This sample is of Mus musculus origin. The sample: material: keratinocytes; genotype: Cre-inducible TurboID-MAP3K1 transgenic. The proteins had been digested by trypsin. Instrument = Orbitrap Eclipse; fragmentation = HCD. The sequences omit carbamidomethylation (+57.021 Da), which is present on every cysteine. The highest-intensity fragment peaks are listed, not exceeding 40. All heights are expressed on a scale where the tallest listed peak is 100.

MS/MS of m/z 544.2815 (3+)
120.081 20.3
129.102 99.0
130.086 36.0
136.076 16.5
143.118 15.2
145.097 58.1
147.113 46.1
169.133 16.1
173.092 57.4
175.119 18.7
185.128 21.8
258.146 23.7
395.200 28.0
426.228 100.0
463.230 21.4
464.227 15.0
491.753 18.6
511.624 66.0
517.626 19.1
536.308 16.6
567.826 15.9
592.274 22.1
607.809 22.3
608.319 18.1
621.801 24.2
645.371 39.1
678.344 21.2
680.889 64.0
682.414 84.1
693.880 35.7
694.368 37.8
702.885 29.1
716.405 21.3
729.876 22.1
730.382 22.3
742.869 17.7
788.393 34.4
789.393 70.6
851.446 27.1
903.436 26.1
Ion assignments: {"y1": 147.113, "y6": 682.414, "y12(2+)": 729.876, "b2": 173.092, "b11(2+)": 621.801, "b12(2+)": 678.344, "b13(2+)": 742.869, "y1-H2O": 129.102, "y1-NH3": 130.086, "y2-H2O": 258.146, "y11-H3PO4(2+)": 645.371, "y12-H3PO4(2+)": 680.889, "y13-H3PO4(2+)": 716.405, "b6-H2O": 608.319, "b8-H3PO4": 851.446, "b8-H3PO4(2+)": 426.228, "b13-H3PO4(2+)": 693.880, "a2": 145.097, "precursor-H3PO4(3+)": 511.624, "int. PPVLE": 536.308, "y12(2+) iso1": 730.382}
First choice: TAAPERRS(+79.97)PPVLEK 95%
Mods: phosphorylation on S8 | Calculated monoisotopic mass: 1629.8240 Da | Precursor error: -0.8 ppm | Cleavages seen: 5 of 13 | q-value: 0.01 | Source protein: Ladinin-1 (Lad1, P57016) | Protein's organism: Mus musculus | Observed mass: 1629.823 Da | Order not fixed by the main ion series: T1-A2, A3-S8, P9-V11